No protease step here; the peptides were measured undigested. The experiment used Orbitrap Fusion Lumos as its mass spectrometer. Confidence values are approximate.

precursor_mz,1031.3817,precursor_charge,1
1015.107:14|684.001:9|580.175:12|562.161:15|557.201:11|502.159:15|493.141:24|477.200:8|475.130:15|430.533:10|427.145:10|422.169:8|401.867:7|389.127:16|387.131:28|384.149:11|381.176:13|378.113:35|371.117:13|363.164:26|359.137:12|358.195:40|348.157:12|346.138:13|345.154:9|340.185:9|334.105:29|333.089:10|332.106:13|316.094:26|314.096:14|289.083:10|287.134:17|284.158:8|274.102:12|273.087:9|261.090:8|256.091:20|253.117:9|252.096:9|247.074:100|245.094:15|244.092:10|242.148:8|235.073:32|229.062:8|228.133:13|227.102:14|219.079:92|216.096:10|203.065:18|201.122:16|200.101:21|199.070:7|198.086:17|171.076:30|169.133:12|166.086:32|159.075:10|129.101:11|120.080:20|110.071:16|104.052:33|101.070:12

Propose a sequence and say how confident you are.
DMMDSAQSF
How sure: firm
Could also be: none

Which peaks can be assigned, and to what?
166.086  y1
253.117  y2
381.176  y3
247.074  b2
378.113  b3
493.141  b4
580.175  b5
363.164  y3-H2O
475.130  b4-H2O
562.161  b5-H2O
219.079  a2
256.091  DSA-H2O internal
274.102  DSA internal
287.134  SAQ internal
316.094  MDS-H2O internal
334.105  MDS internal
101.070  imm Q
104.052  imm M
120.080  imm F

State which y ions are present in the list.
y1, y2 and y3.

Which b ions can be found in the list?
b2, b3, b4 and b5.

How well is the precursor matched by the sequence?
By calculation the m/z is 1031.3809, which means an error of +0.8 ppm.